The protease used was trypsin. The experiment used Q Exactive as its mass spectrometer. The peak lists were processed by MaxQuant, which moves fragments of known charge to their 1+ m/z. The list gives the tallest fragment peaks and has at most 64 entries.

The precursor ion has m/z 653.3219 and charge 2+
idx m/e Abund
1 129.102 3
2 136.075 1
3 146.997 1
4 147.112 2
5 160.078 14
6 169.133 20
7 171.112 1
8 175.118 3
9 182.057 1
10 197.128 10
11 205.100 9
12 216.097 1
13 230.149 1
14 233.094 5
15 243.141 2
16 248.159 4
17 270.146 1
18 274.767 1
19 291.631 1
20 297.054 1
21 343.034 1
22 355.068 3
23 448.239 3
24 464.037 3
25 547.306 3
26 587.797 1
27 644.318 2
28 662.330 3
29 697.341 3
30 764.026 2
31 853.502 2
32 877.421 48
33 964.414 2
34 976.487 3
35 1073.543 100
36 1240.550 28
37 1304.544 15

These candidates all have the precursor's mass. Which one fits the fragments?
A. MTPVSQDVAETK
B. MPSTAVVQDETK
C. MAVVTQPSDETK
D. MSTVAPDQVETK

A - MTPVSQDVAETK. Matched fragment ions of the b and y series: 10 for A, 3 for B, 3 for C and 3 for D.

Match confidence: very high, 99%
Peak annotations: y1-18 129.102, y1 147.112, internal PV-28 169.133, internal VA 171.112, internal PV 197.128, a2 205.100, internal SQ 216.097, y2-18 230.149, b2 233.094, y2 248.159, y4 448.239, y5 547.306, y11^2 587.797, parent-18^2 644.318, y6 662.330, y8 877.421, y9 976.487, y10 1073.543